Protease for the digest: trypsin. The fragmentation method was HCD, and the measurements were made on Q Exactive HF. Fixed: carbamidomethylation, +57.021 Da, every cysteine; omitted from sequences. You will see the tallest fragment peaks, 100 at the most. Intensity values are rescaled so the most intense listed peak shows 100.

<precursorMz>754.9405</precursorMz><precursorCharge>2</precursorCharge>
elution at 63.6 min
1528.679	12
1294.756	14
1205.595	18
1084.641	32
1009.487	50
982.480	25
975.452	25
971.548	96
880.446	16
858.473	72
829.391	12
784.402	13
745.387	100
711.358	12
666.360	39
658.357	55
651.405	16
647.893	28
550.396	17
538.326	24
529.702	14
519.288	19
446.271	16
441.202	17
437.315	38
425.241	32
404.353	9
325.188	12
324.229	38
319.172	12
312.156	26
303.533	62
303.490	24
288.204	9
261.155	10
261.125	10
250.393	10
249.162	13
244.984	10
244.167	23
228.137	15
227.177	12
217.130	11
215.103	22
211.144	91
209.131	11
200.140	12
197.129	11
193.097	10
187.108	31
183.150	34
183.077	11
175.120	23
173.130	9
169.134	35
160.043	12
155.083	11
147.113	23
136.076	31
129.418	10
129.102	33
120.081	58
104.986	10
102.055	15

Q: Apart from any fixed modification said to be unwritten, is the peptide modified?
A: No modification to report.

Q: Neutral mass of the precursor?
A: In daltons, 1507.866, from (m/z − 1.00728) × 2.

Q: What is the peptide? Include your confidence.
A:
- DVPLILLSPDTLGR (prob. 0.99)

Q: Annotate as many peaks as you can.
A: {"175.120": "y1", "446.271": "y4", "658.357": "y6", "745.387": "y7", "858.473": "y8", "971.548": "y9", "1084.641": "y10", "647.893": "y12++", "215.103": "b2", "312.156": "b3", "425.241": "b4", "538.326": "b5", "651.405": "b6", "187.108": "a2", "324.229": "internal-PLI", "437.315": "internal-PLIL", "550.396": "internal-PLILL"}

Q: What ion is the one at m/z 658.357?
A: Ion y6 is the peak at m/z 658.357: the last 6 residues (PDTLGR), charge 1+.

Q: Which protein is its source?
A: DNA-binding transcriptional LysR family regulator (DFP98_115124, A0A3D9JNC3, Cohnella phaseoli), residues 187 to 200.